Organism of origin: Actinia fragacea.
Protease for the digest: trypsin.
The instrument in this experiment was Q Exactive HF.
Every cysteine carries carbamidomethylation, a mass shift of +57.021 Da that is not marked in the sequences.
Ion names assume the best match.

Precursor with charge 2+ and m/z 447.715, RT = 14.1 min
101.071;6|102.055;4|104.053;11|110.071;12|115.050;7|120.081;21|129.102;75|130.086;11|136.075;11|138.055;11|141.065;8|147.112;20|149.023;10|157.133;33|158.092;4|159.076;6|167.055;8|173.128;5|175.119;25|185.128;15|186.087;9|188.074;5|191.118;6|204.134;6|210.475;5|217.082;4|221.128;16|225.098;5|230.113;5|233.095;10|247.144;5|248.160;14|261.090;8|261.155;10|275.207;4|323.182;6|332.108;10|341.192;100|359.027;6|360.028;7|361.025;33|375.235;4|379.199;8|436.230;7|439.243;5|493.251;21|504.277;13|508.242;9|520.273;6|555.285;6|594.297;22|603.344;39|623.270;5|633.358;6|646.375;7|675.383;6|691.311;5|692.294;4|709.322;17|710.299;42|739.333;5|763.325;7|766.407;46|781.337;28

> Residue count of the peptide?
Residues: 8.

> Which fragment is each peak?
y1-H2O 129.102, y6 710.299, a2 157.133, y7 781.337, y1 147.112, b2 185.128, y2 248.160, imm(M) 104.053, y1-NH3 130.086, int. SDE 332.108, y4 508.242, y3 379.199, y7-H2O 763.325, y5 623.270, imm(E) 102.055, y6-H2O 692.294

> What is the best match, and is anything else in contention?
- LASDEMTK - secure, 99%
Further peaks fit a co-eluting peptide: GGADTGFNR (2+, m/z 447.71): b2 115.050, y1 175.119, b3 186.087, y3 436.230, y4 493.251, y5 594.297, y6 709.322